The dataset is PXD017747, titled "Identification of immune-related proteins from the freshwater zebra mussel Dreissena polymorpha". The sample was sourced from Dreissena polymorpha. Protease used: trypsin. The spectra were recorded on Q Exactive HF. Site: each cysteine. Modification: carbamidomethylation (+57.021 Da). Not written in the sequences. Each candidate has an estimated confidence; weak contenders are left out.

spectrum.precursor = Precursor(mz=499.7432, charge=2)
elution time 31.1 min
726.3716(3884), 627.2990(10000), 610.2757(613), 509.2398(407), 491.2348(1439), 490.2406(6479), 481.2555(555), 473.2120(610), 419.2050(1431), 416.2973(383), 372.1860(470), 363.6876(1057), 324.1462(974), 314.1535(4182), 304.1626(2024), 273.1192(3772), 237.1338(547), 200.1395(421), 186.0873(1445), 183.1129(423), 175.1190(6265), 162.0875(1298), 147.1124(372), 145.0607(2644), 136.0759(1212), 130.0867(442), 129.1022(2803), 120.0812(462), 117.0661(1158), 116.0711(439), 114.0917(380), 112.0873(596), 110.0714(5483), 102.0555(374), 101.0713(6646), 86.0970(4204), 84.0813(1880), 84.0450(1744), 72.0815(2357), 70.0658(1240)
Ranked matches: {"SGQVHWER": "high"}
Mods: none | Monoisotopic mass: 997.4730 Da | Mass error: -1.1 ppm | Measured neutral mass: 997.472 Da | Termini: one end was not made by the enzyme | Order not shown by the fragments: S1-G2
Peak assignments: 72.0815 -> V immonium; 84.0450 -> E-H2O immonium; 101.0713 -> Q immonium; 102.0555 -> E immonium; 110.0714 -> H immonium; 112.0873 -> R-NH3 immonium; 117.0661 -> a2; 145.0607 -> b2; 175.1190 -> y1; 186.0873 -> internal GQ; 237.1338 -> internal VH; 273.1192 -> b3; 304.1626 -> y2; 314.1535 -> y4(2+); 324.1462 -> internal HW; 363.6876 -> y5(2+); 372.1860 -> b4; 419.2050 -> y6-NH3(2+); 473.2120 -> y3-NH3; 490.2406 -> y3; 491.2348 -> precursor-NH3(2+); 610.2757 -> y4-NH3; 627.2990 -> y4; 726.3716 -> y5